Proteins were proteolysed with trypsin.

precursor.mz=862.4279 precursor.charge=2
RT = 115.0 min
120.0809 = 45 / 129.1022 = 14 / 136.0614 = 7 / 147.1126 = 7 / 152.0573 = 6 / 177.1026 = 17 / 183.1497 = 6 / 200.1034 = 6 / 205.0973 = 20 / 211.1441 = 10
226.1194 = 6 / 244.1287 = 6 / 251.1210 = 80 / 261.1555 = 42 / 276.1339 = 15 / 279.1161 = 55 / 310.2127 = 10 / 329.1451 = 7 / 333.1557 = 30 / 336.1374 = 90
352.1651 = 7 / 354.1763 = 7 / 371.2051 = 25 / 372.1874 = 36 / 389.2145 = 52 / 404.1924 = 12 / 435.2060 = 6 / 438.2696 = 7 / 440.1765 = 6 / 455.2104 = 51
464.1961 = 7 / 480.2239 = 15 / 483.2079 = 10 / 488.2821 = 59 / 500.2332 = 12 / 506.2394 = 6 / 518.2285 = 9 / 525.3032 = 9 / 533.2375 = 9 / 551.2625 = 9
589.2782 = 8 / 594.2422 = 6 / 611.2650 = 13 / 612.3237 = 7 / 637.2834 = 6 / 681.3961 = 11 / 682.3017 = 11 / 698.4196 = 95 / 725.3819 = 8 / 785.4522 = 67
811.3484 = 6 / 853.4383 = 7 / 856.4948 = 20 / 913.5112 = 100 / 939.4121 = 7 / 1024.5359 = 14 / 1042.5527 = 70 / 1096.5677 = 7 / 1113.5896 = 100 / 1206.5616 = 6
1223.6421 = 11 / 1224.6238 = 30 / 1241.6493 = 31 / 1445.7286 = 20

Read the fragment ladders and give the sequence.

A neutral mass of 1722.841 Da follows from the precursor at m/z 862.4279 with charge 2+.

y series, C-terminal residue first, counted from water plus a proton (19.018):
y1 147.1126: +128.0948 = K
y2 261.1555: +114.0429 = N
y3 389.2145: +128.0590 = Q
y4 488.2821: +99.0676 = V
y6 698.4196: +210.1375 = possibly L/I + P (order not shown)
y7 785.4522: +87.0326 = S
y8 856.4948: +71.0426 = A
y9 913.5112: +57.0164 = G
y10 1042.5527: +129.0415 = E
y11 1113.5896: +71.0369 = A
y12 1241.6493: +128.0597 = Q
y14 1445.7286: +204.0793 = possibly F + G (order not shown)
MH+ - last y ion: 278.12 = possibly F + M (order not shown)

b series from the N-terminal end, starting value H+ (1.007):
b2 279.1161: +278.1088 = possibly D + Y, or F + M (order not shown)
b3 336.1374: +57.0213 = G
b4 483.2079: +147.0705 = F
b5 611.2650: +128.0571 = Q
b6 682.3017: +71.0367 = A
b7 811.3484: +129.0467 = E

These steps get as far as <gap 278.1088>GFQAEGAS<gap 210.1375>VQNK, leaving the gaps open.

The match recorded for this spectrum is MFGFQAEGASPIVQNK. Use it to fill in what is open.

MF accounts for the 278.1088 gap (calc. 278.109).
PI accounts for the 210.1375 gap (calc. 210.137).
The whole peptide comes to 1722.840 Da, against 1722.841 measured.

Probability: 0.99
Assignments:
mz,ion
1113.5896,y11
913.5112,y9
698.4196,y6
336.1374,b3
251.1210,a2
1042.5527,y10
785.4522,y7
488.2821,y4
279.1161,b2
389.2145,y3
455.2104,a4
120.0809,F immonium
261.1555,y2
372.1874,y3-NH3
1241.6493,y12
333.1557,int. GFQ
1224.6238,y12-NH3
371.2051,y3-H2O
856.4948,y8
1445.7286,y14
205.0973,int. FG
177.1026,int. FG-CO
276.1339,int. FQ
480.2239,int. FGFQ
1024.5359,y10-H2O
129.1022,y1-H2O
611.2650,b5
404.1924,int. GFQA
681.3961,y6-NH3
1223.6421,y12-H2O
682.3017,b6
483.2079,b4
211.1441,int. PI
310.2127,int. PIV
1096.5677,y11-NH3
612.3237,y12-H2O^2
352.1651,int. FGF
329.1451,int. QAE
147.1126,y1
438.2696,int. PIVQ
811.3484,b7
183.1497,int. PI-CO
594.2422,b5-NH3
200.1034,int. QA
244.1287,y2-NH3